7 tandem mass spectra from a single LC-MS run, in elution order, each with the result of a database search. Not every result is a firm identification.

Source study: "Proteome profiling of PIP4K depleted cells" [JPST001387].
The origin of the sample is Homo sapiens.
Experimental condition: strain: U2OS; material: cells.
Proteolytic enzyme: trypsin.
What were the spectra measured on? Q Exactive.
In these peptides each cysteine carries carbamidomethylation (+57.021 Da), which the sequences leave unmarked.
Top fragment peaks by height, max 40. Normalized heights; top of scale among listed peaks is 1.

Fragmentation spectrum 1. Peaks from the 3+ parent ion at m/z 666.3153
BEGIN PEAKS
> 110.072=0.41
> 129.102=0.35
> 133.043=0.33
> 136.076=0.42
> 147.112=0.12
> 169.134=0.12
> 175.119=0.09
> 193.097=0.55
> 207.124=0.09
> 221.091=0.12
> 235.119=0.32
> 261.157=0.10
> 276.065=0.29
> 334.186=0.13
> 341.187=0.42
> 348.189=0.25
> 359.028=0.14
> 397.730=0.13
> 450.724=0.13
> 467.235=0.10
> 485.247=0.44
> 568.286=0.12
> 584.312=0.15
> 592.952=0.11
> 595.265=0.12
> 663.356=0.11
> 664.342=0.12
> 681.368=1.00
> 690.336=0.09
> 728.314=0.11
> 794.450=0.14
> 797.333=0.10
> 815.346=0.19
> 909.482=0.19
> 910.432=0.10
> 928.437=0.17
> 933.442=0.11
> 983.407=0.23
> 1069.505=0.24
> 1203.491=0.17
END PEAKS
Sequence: GYPHLCSICDLPVHSNK (0.99)
Marked peaks: 110.07 is immonium H; 129.10 is y1-H2O; 133.04 is immonium C(cam); 136.08 is immonium Y; 147.11 is y1; 193.10 is a2; 207.12 is internal-PH-CO; 221.09 is b2; 235.12 is internal-PH; 261.16 is y2; 276.07 is internal-CD; 334.19 is internal-PVH; 341.19 is y6^2; 348.19 is y3; 397.73 is y7^2; 467.24 is y4-H2O; 485.25 is y4; 568.29 is b5; 584.31 is y5; 592.95 is y15^3; 595.27 is internal-PHLCS; 663.36 is y6-H2O; 664.34 is y6-NH3; 681.37 is y6; 728.31 is b6; 794.45 is y7; 797.33 is b7-H2O; 815.35 is b7; 909.48 is y8; 910.43 is b8-H2O; 928.44 is b8; 1069.51 is y9; 1203.49 is b10

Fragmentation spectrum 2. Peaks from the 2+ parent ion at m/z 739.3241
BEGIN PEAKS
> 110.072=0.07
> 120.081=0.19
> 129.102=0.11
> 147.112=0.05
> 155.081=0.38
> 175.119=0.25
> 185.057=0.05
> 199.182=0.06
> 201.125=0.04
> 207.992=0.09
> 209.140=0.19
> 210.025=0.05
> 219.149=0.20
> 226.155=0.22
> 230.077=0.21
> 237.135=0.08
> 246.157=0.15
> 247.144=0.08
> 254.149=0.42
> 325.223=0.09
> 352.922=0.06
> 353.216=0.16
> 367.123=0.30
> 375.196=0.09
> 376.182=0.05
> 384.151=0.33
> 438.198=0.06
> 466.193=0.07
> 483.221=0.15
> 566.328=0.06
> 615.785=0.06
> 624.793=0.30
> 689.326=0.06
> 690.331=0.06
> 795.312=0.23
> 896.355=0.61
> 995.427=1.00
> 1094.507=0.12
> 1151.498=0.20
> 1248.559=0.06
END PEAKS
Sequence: [Gln->pyro-Glu]-QNTGM[Oxidation]WESNANVK (0.90)
Marked peaks: 129.10 is y1-H2O; 147.11 is y1; 367.12 is b4-NH3; 384.15 is b4; 1094.51 is y9; 1151.50 is y10

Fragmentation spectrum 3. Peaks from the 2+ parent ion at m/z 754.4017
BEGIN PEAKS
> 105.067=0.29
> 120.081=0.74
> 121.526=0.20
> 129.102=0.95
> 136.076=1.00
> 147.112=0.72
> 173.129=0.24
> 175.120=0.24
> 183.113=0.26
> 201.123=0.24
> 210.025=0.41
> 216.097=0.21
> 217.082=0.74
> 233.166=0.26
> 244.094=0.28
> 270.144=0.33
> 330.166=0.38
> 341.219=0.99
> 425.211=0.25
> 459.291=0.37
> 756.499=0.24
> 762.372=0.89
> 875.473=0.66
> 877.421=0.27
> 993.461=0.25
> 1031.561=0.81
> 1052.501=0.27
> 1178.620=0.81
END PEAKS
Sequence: TDIFGVEETAIGKK (0.90)
Marked peaks: 120.08 is immonium F; 129.10 is y1-H2O; 147.11 is y1; 217.08 is b2; 330.17 is b3; 762.37 is b7; 875.47 is y8; 1031.56 is y10; 1178.62 is y11

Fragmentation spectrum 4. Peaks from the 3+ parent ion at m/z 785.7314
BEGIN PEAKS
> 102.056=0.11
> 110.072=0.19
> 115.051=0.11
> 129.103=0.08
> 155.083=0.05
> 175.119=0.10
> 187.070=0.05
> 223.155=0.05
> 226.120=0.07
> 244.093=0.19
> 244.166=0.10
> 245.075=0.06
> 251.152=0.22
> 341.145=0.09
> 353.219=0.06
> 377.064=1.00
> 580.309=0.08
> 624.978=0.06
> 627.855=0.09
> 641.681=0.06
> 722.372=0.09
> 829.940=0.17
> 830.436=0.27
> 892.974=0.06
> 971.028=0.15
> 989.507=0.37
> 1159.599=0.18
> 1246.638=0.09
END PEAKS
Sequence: GGEDGPAIAIDLSGINETNDLKR (0.90)
Marked peaks: 102.06 is immonium E; 115.05 is b2; 175.12 is y1; 226.12 is internal-GPA; 244.09 is b3; 341.15 is internal-DGPA; 353.22 is internal-PAIA; 580.31 is y10^2; 829.94 is y15^2; 830.44 is y15^2 M+1; 989.51 is y8; 1159.60 is y10; 1246.64 is y11

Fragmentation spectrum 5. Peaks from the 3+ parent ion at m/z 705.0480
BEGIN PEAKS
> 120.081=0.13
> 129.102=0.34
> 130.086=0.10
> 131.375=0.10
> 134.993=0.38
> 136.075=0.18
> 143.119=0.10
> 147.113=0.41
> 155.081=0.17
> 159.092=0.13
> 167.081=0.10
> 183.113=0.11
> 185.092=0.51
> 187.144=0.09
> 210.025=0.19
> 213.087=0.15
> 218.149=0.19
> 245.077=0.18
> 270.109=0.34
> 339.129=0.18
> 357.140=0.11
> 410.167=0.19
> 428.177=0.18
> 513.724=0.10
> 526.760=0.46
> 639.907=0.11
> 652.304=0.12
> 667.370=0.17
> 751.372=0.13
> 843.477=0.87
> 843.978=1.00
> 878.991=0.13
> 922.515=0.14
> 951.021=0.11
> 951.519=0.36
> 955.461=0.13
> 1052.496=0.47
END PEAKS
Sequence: DPGSAPSLGDRVPYVIISAAK (0.90)
Marked peaks: 129.10 is y1-H2O; 130.09 is y1-NH3; 136.08 is immonium Y; 147.11 is y1; 155.08 is internal-PG; 185.09 is a2; 213.09 is b2; 218.15 is y2; 270.11 is b3; 339.13 is b4-H2O; 357.14 is b4; 410.17 is b5-H2O; 428.18 is b5; 843.48 is y16^2; 843.98 is y16^2 M+1; 878.99 is y17^2; 922.52 is y18^2; 951.02 is y19^2

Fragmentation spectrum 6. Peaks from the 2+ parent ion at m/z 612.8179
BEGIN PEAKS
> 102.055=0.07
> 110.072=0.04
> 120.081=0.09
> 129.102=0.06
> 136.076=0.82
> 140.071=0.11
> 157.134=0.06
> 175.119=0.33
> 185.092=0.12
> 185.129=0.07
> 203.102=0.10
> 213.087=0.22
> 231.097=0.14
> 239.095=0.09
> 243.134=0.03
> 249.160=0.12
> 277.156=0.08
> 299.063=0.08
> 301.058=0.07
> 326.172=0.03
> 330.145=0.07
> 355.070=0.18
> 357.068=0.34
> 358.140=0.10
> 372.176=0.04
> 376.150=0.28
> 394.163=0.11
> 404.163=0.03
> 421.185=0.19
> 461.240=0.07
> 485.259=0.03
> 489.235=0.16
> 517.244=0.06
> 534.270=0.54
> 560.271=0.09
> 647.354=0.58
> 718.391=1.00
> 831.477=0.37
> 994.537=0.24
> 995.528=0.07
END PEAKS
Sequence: ETYLAILMDR (0.99)
Marked peaks: 102.06 is a1; 136.08 is immonium Y; 157.13 is internal-LA-CO; 175.12 is y1; 185.13 is internal-LA; 203.10 is a2; 213.09 is b2-H2O; 231.10 is b2; 249.16 is internal-YL-CO; 277.16 is internal-YL; 376.15 is b3-H2O; 394.16 is b3; 404.16 is y3-NH3; 421.19 is y3; 489.24 is b4-H2O; 517.24 is y4-NH3; 534.27 is y4; 560.27 is b5-H2O; 647.35 is y5; 718.39 is y6; 831.48 is y7; 994.54 is y8

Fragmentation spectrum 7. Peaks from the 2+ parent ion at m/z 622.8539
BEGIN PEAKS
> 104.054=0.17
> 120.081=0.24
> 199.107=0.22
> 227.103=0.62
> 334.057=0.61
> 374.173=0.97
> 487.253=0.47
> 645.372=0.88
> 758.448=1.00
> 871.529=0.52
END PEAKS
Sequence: VTTQGLLDGRGK (0.60)
Marked peaks: 487.25 is b5; 645.37 is y6; 758.45 is y7